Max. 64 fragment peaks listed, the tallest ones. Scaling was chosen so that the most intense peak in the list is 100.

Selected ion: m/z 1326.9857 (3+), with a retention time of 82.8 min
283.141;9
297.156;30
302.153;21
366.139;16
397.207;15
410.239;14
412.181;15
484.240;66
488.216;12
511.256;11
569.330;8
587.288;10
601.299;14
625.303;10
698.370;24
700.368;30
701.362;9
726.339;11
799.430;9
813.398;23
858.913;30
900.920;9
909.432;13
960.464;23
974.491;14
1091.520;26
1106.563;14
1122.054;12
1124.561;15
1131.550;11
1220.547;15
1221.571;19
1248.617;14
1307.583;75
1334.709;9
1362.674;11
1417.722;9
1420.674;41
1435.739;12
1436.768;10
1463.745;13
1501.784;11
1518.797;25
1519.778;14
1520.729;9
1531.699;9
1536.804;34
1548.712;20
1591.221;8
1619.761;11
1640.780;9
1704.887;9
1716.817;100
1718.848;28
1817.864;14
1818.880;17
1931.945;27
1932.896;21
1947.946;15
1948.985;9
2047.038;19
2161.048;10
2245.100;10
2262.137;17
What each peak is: PAN internal (283.141), PAQ internal (297.156), b3 (302.153), y3 (397.207), PAQI internal (410.239), PANE internal (412.181), y4 (484.240), b6 (587.288), y6 (698.370), b7 (700.368), b8 (799.430), y7 (813.398), y15++ (858.913), y16-NH3++ (900.920), y16++ (909.432), y8 (960.464), b19++ (974.491), y9 (1091.520), b11-H2O (1106.563), b11 (1124.561), y10 (1220.547), y22++ (1221.571), y11 (1307.583), b13 (1334.709), y12 (1420.674), b14 (1435.739), b15-H2O (1518.797), y13-NH3 (1531.699), b15 (1536.804), y13 (1548.712), y14 (1619.761), b31++ (1640.780), b17 (1704.887), y15 (1716.817), y16 (1817.864), y16 iso1 (1818.880), b19 (1947.946), b20 (2047.038), b22-NH3 (2245.100), b22 (2262.137)
Proposed sequence: VMAVDALVTSHPLTTPANEVNTPAQISEMFDTISYSK isolated at M+1 (85%)
Theoretical neutral mass: 3976.9438 Da | Explained intensity: 74% | Cleavages seen: 24 of 36 | Stretches of unproven order: V1-A3, V4-A6, T9-H11, P12-L13, P16-A17, N18-E19, T32-I33, Y35-K37

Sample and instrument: This sample is of Bos taurus origin. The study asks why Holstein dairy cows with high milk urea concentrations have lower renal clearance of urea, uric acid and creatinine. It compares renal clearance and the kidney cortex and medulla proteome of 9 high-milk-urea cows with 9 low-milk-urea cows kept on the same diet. The sample: strain: German Holstein; material: kidney cortex and medulla; medium: total mixed ration, 15% crude protein. The protease used was trypsin. Data acquired on Q Exactive HF.